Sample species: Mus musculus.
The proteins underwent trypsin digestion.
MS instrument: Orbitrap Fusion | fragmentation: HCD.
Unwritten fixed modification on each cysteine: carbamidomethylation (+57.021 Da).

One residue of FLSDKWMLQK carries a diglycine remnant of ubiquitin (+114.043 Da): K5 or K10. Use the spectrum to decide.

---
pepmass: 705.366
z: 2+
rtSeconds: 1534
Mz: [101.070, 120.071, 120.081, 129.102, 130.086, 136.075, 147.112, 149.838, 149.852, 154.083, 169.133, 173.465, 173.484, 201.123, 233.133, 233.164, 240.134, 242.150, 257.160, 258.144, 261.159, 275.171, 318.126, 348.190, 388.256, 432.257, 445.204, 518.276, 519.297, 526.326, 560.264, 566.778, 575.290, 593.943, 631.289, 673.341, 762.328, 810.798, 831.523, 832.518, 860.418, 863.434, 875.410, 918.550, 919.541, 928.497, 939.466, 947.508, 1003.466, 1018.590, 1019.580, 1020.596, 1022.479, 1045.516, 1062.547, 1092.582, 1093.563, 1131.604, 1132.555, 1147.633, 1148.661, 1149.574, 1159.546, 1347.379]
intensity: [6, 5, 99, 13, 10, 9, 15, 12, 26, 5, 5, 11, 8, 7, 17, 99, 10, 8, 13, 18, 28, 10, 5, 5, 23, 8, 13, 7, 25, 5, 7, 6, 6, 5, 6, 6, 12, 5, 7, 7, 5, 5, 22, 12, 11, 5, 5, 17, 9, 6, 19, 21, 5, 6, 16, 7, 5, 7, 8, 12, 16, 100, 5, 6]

Looking at y1 at 147.112, y3 at 388.256 and y4 at 519.297, the match is with K5, not with K10. The modification is assigned to K5: FLSDK(gg)WMLQK.

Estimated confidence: confident
Matched peaks: 147.112 = y1, 275.171 = y2, 388.256 = y3, 519.297 = y4, 947.508 = y6, 1062.547 = y7, 1149.574 = y8, 575.290 = y8++, 261.159 = b2, 348.190 = b3, 1022.479 = b7, 129.102 = y1-H2O, 130.086 = y1-NH3, 257.160 = y2-H2O, 258.144 = y2-NH3, 1045.516 = y7-NH3, 1132.555 = y8-NH3, 566.778 = y8-NH3++, 445.204 = b4-H2O, 233.164 = a2, 201.123 = int LS, 242.150 = int LQ, 318.126 = int WM, 560.264 = int K(gg)WM, 101.070 = immonium Q, 120.081 = immonium F